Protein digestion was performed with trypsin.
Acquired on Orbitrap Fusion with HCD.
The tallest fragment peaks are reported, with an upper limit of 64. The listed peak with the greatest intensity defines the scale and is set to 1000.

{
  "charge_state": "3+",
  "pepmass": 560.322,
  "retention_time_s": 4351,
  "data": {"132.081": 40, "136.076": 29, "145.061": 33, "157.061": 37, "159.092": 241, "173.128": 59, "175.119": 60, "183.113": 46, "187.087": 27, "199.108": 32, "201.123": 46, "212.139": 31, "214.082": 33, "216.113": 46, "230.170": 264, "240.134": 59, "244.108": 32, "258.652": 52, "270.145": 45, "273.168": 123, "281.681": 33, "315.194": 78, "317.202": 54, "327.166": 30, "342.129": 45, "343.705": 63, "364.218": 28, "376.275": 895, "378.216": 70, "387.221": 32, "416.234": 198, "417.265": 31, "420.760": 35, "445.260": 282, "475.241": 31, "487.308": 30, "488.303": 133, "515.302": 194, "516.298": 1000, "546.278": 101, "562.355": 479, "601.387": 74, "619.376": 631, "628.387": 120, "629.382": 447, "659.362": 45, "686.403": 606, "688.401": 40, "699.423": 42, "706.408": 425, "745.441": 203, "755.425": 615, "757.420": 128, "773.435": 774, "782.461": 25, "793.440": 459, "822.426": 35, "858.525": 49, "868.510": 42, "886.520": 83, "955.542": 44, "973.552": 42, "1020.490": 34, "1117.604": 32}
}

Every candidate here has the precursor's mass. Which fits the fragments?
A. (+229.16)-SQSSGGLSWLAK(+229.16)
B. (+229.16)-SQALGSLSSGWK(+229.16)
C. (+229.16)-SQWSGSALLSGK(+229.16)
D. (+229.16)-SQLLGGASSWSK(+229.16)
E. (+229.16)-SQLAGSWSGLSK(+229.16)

Candidate B. Totals of matched b and y ions: 4 for A, 15 for B, 3 for C, 3 for D and 6 for E.

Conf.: confident
Assignments: 145.061 internal-GS; 159.092 immonium W; 173.128 internal-SL-CO; 183.113 internal-SL-H2O; 201.123 internal-SL; 216.113 internal-GW-CO; 230.170 whole tag; 244.108 internal-GW; 273.168 y(2)-NH3++; 281.681 y(2)++; 317.202 b(1)+; 376.275 y(1)+; 417.265 a(2)+; 445.260 b(2)+; 488.303 a(3)+; 516.298 b(3)+; 562.355 y(2)+; 601.387 a(4)+; 619.376 y(3)+; 629.382 b(4)+; 686.403 b(5)+; 688.401 y(4)-H2O+; 706.408 y(4)+; 745.441 a(6)+; 755.425 b(6)-H2O+; 773.435 b(6)+; 793.440 y(5)+; 858.525 a(7)+; 868.510 b(7)-H2O+; 886.520 b(7)+; 955.542 b(8)-H2O+; 973.552 b(8)+; 1117.604 b(10)+